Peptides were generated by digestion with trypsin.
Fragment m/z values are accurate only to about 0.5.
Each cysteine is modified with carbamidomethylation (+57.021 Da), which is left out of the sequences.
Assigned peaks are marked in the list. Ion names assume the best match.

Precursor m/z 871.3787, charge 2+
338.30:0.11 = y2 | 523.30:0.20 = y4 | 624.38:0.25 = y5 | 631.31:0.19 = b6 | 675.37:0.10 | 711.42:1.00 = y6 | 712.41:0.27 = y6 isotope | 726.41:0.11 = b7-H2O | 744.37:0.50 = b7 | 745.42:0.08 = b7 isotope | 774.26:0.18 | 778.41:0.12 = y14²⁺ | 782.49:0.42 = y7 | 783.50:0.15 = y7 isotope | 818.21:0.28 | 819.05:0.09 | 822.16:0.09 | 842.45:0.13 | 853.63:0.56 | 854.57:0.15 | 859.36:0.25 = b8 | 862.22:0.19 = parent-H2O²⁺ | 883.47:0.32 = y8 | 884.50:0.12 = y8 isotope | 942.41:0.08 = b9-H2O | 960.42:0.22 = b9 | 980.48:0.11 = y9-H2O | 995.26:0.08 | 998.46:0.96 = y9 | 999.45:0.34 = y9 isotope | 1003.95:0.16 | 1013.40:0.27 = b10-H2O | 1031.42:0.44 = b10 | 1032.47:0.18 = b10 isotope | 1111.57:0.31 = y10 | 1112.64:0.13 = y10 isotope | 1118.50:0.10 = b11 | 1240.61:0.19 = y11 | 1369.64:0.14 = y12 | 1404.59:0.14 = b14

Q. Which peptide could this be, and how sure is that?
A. DAGEEEIDTASTNAYR 0.99

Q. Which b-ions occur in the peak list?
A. b6, b7, b8, b9, b10, b11 and b14.

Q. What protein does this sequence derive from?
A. RING-type E3 ubiquitin transferase (A0A8W8N2D5), residues 8 to 23; it is shared, with other genes numbering 2.

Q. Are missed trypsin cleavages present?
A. Missed cleavages: none.

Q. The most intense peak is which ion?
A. Peak at m/z 711.42, assigned y6: the last 6 residues (STNAYR), charge 1+.